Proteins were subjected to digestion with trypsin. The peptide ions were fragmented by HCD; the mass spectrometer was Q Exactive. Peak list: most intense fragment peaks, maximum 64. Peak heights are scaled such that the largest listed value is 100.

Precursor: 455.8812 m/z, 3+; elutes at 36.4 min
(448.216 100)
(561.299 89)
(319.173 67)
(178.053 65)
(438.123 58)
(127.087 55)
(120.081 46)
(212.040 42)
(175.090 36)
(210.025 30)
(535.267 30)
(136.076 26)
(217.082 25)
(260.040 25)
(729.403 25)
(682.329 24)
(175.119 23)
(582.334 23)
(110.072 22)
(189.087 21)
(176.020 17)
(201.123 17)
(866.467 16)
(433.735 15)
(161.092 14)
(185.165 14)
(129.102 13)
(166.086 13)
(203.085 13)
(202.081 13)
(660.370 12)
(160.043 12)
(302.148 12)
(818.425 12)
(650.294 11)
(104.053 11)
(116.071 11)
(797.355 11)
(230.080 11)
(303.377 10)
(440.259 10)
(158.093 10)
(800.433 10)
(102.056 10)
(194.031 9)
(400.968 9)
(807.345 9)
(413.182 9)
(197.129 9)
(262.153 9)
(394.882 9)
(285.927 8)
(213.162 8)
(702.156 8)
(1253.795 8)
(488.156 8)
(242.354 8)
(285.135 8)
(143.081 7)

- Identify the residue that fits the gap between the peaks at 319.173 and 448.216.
  The separation is 129.043, consistent with glutamate (E) at residue mass 129.043.

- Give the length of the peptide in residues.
  Length: 13 residues.

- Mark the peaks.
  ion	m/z
y1	175.119
y2	262.153
y3	319.173
y4	448.216
y5	561.299
y6	660.370
y8	818.425
b2	203.085
y1-NH3	158.093
y3-NH3	302.148
y8-H2O	800.433
a2	175.090
imm. E	102.056
imm. M	104.053

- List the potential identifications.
  AMSEEGTVLEGSR, probability 99%

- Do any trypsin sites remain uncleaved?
  None were missed.

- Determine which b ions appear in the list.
  b2.

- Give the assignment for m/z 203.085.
  m/z: 203.085 | Ion: b2 | Description: the first 2 residues (AM), charge 1+